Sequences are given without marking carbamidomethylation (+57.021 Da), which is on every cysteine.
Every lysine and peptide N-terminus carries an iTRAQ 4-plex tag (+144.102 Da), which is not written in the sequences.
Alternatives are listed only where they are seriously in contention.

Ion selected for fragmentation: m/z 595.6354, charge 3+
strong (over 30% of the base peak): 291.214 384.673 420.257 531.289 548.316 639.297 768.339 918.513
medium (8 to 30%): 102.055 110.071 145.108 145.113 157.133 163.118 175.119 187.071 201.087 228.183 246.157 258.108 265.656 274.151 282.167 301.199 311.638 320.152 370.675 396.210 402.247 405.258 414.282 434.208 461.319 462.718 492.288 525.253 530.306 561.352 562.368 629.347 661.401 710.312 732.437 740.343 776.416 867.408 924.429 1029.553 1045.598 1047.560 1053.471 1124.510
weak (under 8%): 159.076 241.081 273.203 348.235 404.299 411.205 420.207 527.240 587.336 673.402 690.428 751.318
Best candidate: HNENEVGEAIQEK (99%)
Modifications: only the fixed ones
Molecular formula: C69[13C]6H121N21[15N]2O27
Calculated mass: 1783.8944 Da
Mass error: -5.6 ppm
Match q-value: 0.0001
From protein: Aldo-keto reductase family 1 member B7 (Akr1b7, P21300)
Residues: 50-62
Species: Mus musculus
Observed mass: 1783.884 Da
Assigned peaks:
ion	m/z
y1	291.214
b5	768.339
y3-NH3	531.289
y2	420.257
b5^2	384.673
b4	639.297
y3	548.316
y2-H2O	402.247
int. QE	258.108
b6	867.408
y4	661.401
y3-H2O	530.306
tag ion	145.108
int. GE	187.071
b7	924.429
b3	525.253
b4^2	320.152
b8	1053.471
Imm-E	102.055
y5	732.437
b1	282.167
b2	396.210
a5	740.343
y3-H2O^2	265.656
Imm-H	110.071
b7^2	462.718
int. EA	201.087
b6^2	434.208
b9	1124.510
b4-NH3^2	311.638
b8^2	527.240
int. GE-CO	159.076
y1-H2O	273.203
b5-NH3	751.318

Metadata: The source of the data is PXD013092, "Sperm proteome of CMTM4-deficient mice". Sampled organism(s): Mus musculus. Sample conditions: material: sperm; itraq mix: Cmtm4 knockout and wild type. The digest was prepared with trypsin. The instrument used was Q Exactive.